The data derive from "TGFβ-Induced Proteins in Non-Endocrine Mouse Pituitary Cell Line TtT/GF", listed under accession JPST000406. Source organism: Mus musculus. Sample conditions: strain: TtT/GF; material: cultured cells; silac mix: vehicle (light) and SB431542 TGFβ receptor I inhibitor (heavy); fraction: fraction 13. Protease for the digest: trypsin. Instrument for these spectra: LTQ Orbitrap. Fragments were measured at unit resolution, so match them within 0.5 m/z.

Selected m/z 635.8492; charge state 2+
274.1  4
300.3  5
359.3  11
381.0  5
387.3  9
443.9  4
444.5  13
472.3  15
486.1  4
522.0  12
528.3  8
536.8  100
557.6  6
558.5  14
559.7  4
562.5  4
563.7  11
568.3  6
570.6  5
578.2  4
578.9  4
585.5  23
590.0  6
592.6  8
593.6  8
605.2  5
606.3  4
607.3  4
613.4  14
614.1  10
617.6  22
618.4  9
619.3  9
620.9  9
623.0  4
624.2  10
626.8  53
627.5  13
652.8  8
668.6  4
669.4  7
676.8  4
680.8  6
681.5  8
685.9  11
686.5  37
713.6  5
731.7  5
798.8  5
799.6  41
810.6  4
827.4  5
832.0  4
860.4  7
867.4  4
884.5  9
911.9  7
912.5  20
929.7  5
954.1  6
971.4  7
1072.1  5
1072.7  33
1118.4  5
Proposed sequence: VVC(cam)LIQNGSFK(+6)
ID confidence: 0.99
Modified residues: carbamidomethylation on C3 and a heavy SILAC label on K11 | Share of listed intensity explained: 56% | Bonds covered: 8 of 10 | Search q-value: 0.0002 | Protein match: Signal recognition particle subunit SRP72 (Srp72, F8VQC1) | Species: Mus musculus | Observed mass: 1269.684 Da | Residues whose order the peaks leave open: F10-K11
Fragment annotation: 536.8 [y(9)^2+]; 626.8 [parent-H2O^2+]; 799.6 [y(7)]; 686.5 [y(6)]; 1072.7 [y(9)]; 585.5 [b(5)]; 912.5 [y(8)]; 472.3 [b(4)]; 558.5 [y(5)]; 444.5 [y(4) or a(4)]; 359.3 [b(3)]; 387.3 [y(3)]; 884.5 [b(8)]; 669.4 [y(6)-NH3]; 827.4 [b(7)]; 713.6 [b(6)]; 300.3 [y(2)]; 810.6 [b(7)-NH3]